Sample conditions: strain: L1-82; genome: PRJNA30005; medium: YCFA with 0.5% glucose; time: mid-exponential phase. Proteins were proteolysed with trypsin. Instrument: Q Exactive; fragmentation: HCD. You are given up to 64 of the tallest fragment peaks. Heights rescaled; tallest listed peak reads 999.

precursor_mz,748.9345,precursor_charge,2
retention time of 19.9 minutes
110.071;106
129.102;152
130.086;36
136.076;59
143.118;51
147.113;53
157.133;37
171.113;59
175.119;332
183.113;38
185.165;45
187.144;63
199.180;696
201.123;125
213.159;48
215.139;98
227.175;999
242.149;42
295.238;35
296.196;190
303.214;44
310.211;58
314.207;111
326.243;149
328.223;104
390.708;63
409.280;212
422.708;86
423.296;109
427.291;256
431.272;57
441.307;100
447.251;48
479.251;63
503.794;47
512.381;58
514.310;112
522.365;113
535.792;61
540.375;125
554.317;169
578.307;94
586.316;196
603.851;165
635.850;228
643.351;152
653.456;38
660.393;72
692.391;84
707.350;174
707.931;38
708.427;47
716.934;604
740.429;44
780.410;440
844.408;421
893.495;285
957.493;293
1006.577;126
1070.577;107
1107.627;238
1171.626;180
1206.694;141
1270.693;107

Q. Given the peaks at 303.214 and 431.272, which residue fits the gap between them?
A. Measured gap 128.058 versus residue mass 128.059: a match to glutamine (Q).

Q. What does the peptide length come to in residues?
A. Its length is 12 residues.

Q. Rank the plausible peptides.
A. ILVTLLHEM[+15.9949]QKR, 0.99

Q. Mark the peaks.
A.
y1 175.119
y2 303.214
y3 431.272
y4 578.307
y5 707.350
y6 844.408
y6^2+ 422.708
y7 957.493
y7^2+ 479.251
y8 1070.577
y8^2+ 535.792
y9 1171.626
y9^2+ 586.316
y10 1270.693
y10^2+ 635.850
y11^2+ 692.391
b2 227.175
b3 326.243
b4 427.291
b5 540.375
b6 653.456
y4-64 514.310
y5-64 643.351
y6-64 780.410
y6-64^2+ 390.708
y7-64 893.495
y7-64^2+ 447.251
y8-64 1006.577
y8-64^2+ 503.794
y9-64 1107.627
y9-64^2+ 554.317
y10-64 1206.694
y10-64^2+ 603.851
y11-64^2+ 660.393
b4-18 409.280
b5-18 522.365
a2 199.180
a5 512.381
p-64^2+ 716.934
int. VT-18 183.113
int. LV-28 185.165
int. TL-28 187.144
int. VT 201.123
int. LV 213.159
int. TL 215.139
int. LVT-18 296.196
int. TLL-18 310.211
int. LVT 314.207
int. TLL 328.223
imm. H 110.071